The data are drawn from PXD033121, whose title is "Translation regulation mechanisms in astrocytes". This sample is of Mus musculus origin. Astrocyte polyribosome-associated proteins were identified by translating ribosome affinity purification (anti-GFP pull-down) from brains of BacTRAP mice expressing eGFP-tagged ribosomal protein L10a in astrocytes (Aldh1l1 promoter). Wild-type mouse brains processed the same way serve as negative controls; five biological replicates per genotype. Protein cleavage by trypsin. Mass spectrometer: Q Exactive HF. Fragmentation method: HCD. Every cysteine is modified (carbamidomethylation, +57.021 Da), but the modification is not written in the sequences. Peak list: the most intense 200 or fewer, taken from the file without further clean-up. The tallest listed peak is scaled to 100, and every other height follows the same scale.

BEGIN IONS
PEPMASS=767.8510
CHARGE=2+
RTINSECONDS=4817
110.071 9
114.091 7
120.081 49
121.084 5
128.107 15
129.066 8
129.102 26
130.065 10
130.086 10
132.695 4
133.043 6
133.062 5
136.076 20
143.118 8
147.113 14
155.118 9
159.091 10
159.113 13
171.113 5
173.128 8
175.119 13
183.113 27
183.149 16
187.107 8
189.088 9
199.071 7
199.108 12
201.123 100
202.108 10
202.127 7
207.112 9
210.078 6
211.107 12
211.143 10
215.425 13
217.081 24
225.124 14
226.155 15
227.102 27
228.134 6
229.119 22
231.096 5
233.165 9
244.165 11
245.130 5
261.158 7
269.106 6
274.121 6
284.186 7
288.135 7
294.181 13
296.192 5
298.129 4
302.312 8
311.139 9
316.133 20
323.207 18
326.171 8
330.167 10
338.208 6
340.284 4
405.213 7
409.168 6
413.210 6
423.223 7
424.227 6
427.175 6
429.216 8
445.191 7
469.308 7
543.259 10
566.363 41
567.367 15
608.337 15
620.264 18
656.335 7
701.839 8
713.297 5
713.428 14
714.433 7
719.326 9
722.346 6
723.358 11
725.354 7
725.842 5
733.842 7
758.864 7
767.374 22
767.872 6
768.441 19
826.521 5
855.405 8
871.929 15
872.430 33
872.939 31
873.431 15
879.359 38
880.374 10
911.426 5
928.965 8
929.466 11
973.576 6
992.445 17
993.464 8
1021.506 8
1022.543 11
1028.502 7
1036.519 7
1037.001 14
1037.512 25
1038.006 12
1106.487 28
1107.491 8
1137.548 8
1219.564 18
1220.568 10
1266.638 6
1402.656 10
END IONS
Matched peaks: 175.119 (y1) | 620.264 (y6) | 719.326 (y7) | 879.359 (y8) | 992.445 (y9) | 1106.487 (y10) | 1219.564 (y11) | 316.133 (b2) | 429.216 (b3) | 543.259 (b4) | 656.335 (b5) | 128.107 (a1) | 288.135 (a2) | 133.043 (immonium C(cam)) | 1107.491 (y10 M+1) | 1220.568 (y11 M+1)
Matches:
#1 (ac)-LCLNICVGESGDR [fairly confident]
Elemental formula: C61H103N19O23S2; Calculated mass: 1533.6916 Da; Bond coverage: 7 of 12; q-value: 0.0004; Organism: Mus musculus; Measured neutral mass: 1533.687 Da; Residues whose order the peaks leave open: L1-C2, G8-D12